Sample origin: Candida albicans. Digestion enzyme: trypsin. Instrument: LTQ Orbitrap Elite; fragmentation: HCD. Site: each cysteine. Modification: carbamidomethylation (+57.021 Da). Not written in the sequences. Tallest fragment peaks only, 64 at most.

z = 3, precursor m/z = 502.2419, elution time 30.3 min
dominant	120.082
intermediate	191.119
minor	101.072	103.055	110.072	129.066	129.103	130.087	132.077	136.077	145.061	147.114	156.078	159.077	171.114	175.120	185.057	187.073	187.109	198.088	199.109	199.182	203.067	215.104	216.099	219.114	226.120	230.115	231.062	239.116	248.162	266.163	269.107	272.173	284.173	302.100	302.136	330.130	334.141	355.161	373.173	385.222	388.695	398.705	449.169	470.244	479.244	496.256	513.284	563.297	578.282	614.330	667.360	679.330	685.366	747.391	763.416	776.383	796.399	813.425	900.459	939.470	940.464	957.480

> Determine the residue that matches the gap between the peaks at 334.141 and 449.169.
Gap of 115.028 observed, consistent with residue mass 115.027 for aspartate (D).

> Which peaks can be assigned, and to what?
120.082: imm(F), 191.119: a2, 302.100: int ADD, 957.480: y9, 685.366: y6, 614.330: y5, 110.072: imm(H), 129.103: y1-H2O, 284.173: y2, 231.062: int DD, 219.114: b2, 147.114: y1, 101.072: imm(Q), 385.222: y3, 187.109: int DV-CO, 130.087: y1-NH3, 187.073: int AD, 796.399: y7-NH3, 266.163: y2-H2O, 679.330: y13(2+), 449.169: b4, 239.116: int TH, 900.459: y8, 479.244: y9(2+), 939.470: y9-H2O, 330.130: int DDV, 813.425: y7, 203.067: int DD-CO, 216.099: int SQ, 398.705: y7-NH3(2+), 334.141: b3, 496.256: y4-NH3, 145.061: int GS, 159.077: int AD-CO, 513.284: y4, 667.360: y6-H2O, 215.104: int DV, 470.244: y9-H2O(2+), 230.115: int TQ, 198.088: int SQ-H2O

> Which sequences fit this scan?
1) FADDVGSQATQTHK: 99%

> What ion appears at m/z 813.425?
m/z 813.425 is identified as y7, representing the last 7 residues (QATQTHK), charge 1+.

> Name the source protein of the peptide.
Meiotic sister chromatid recombination protein 1 (CAALFM_CR09140CA, A0A1D8PTW2), residues 633 to 646.

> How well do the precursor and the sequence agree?
Since the calculated m/z is 502.2391, the error works out to +5.6 ppm.

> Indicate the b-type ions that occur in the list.
b2, b3 and b4.